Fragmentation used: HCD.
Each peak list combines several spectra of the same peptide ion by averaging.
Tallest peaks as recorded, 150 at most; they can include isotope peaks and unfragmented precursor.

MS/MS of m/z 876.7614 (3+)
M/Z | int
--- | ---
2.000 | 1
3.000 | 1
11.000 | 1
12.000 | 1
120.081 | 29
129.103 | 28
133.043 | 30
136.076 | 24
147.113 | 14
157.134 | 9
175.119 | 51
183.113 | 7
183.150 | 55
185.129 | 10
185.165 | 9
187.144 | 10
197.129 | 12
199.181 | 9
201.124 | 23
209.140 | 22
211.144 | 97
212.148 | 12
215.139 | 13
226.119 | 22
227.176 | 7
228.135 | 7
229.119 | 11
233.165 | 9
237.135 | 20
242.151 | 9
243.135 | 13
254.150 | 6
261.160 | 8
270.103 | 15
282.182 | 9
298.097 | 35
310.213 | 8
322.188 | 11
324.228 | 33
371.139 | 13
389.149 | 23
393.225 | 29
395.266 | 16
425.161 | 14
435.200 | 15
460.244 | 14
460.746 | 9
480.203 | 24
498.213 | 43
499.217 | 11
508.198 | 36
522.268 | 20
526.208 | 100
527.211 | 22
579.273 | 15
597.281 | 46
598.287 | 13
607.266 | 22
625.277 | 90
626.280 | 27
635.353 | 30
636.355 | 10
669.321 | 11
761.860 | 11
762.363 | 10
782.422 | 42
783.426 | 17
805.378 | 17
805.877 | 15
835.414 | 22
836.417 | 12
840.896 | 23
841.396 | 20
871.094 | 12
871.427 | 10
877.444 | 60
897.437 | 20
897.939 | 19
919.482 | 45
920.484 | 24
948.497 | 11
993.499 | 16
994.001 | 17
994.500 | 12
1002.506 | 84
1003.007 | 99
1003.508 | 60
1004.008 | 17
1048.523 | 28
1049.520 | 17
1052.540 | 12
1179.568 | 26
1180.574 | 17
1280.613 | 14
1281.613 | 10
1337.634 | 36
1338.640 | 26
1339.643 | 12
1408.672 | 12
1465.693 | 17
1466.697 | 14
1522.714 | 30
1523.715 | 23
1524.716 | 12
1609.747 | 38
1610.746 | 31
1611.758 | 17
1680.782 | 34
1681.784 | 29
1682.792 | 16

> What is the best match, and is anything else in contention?
* EVC(cam)HVPLIASGGAGTMEHFLEAFR (prob. 0.99)

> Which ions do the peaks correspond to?
120.081 → immonium F
133.043 → immonium C(cam)
157.134 → int IA-CO
175.119 → y1
183.150 → int PL-CO
185.129 → int IA
197.129 → int VP
199.181 → int LI-CO
201.124 → a2
209.140 → int HV-CO
211.144 → int PL
212.148 → int PL isotope
215.139 → int LE-CO
227.176 → int LI
229.119 → b2
233.165 → int FL-CO
237.135 → int HV
243.135 → int LE
261.160 → int FL
270.103 → int C(cam)H-CO
298.097 → int C(cam)H
310.213 → int VPL
322.188 → y2
324.228 → int PLI
371.139 → b3-H2O
389.149 → b3
393.225 → y3
395.266 → int PLIA
460.244 → y7++
460.746 → y7++ isotope
498.213 → a4
499.217 → a4 isotope
508.198 → b4-H2O
522.268 → y4
526.208 → b4
527.211 → b4 isotope
597.281 → a5
598.287 → a5 isotope
607.266 → b5-H2O
625.277 → b5
626.280 → b5 isotope
635.353 → y5
636.355 → y5 isotope
669.321 → y11++
761.860 → y14++
762.363 → y14++ isotope
782.422 → y6
783.426 → y6 isotope
805.378 → y15++
805.877 → y15++ isotope
835.414 → b7
836.417 → b7 isotope
840.896 → y16++
841.396 → y16++ isotope
871.094 → p-NH3+++
871.427 → p-NH3+++ isotope
897.437 → y17++
897.939 → y17++ isotope
919.482 → y7
920.484 → y7 isotope
948.497 → b8
993.499 → y19-H2O++
994.001 → y19-H2O++ isotope
994.500 → y19-H2O++ 2nd isotope
1002.506 → y19++
1003.007 → y19++ isotope
1003.508 → y19++ 2nd isotope
1004.008 → y19++ 3rd isotope
1048.523 → y8
1049.520 → y8 isotope
1179.568 → y9
1180.574 → y9 isotope
1280.613 → y10
1281.613 → y10 isotope
1337.634 → y11
1338.640 → y11 isotope
1339.643 → y11 2nd isotope
1408.672 → y12
1465.693 → y13
1466.697 → y13 isotope
1522.714 → y14
1523.715 → y14 isotope
1524.716 → y14 2nd isotope
1609.747 → y15
1610.746 → y15 isotope
1611.758 → y15 2nd isotope
1680.782 → y16
1681.784 → y16 isotope
1682.792 → y16 2nd isotope

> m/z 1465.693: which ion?
m/z 1465.693 is identified as y13, representing the last 13 residues (GAGTMEHFLEAFR), charge 1+.

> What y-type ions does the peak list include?
y1, y2, y3, y4, y5, y6, y7, y8, y9, y10, y11, y12, y13, y14, y15, y16, y17 and y19.